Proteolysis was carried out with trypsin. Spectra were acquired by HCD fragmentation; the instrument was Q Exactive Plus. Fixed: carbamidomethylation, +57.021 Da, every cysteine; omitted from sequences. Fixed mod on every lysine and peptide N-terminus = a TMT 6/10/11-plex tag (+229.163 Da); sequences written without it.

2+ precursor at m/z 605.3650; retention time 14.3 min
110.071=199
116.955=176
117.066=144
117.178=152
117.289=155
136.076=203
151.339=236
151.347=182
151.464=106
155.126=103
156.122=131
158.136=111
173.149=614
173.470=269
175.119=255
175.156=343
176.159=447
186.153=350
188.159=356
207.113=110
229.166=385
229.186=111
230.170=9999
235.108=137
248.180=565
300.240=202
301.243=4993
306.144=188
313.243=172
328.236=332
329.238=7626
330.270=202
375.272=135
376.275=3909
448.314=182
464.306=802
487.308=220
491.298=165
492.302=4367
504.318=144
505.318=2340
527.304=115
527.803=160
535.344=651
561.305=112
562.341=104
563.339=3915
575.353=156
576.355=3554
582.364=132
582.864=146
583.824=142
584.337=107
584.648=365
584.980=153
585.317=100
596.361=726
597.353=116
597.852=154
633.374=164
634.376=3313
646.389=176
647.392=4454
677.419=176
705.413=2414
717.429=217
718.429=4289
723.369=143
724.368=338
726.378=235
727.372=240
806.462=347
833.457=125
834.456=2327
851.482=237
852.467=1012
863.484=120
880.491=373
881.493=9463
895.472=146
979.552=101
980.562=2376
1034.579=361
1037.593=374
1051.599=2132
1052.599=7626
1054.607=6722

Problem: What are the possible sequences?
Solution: VYAAAEK
Est. probability: 99%
Other contenders: n/a

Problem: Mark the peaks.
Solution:
376.28 y1
505.32 y2
576.36 y3
647.39 y4
718.43 y5
881.49 y6
329.24 b1
492.30 b2
563.34 b3
634.38 b4
705.41 b5
834.46 b6
487.31 y2-H2O
863.48 y6-H2O
301.24 a1
464.31 a2
535.34 a3
677.42 a5
806.46 a6
596.36 parent-H2O^2
207.11 int YA-CO
235.11 int YA
306.14 int YAA
136.08 imm. Y
230.17 whole tag